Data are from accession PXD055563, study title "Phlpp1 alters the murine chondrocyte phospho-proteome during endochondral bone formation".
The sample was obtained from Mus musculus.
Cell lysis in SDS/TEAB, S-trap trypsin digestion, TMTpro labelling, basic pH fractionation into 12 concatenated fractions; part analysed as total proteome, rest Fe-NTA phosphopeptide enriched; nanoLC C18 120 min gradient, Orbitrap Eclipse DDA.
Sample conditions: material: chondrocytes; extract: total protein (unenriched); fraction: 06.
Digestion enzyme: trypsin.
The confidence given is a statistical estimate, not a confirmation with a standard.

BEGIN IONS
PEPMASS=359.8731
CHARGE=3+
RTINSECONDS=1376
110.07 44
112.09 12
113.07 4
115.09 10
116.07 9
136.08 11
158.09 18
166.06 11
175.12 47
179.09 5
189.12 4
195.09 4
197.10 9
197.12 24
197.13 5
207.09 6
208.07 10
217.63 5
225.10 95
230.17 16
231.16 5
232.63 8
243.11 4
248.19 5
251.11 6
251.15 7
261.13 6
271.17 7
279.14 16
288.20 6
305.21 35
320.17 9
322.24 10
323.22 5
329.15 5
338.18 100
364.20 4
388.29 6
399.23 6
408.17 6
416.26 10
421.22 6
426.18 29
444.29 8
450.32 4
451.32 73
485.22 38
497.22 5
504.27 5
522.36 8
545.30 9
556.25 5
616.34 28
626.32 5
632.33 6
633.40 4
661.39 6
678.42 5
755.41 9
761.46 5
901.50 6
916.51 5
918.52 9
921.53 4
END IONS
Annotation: 338.18: b3 | 225.10: b2 | 451.32: y1 | 110.07: imm. H | 485.22: b4 | 305.21: tag ion | 197.10: a2 | 320.17: b3-H2O | 522.36: y2 | 251.15: internal-HI | 261.13: internal-IM(+15.99) | 421.22: b4-CH4SO | 207.09: b2-H2O | 556.25: b5 | 243.11: b4²⁺
Peptide matches:
* SHIM(+15.99)AAK(+304.21) [0.98]
Mods: oxidation on M4 and a TMTpro tag on K7 | Chemical formula: C40[13C]7H81N11[15N]2O13S | Error: +0.2 ppm | Matched intensity: 49% | Bonds covered: 5 of 6 | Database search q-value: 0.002 | Protein match: T-complex protein 1 subunit epsilon (Cct5, P80316) | Position in protein: 36-42 | Protein's organism: Mus musculus | Measured neutral mass: 1076.597 Da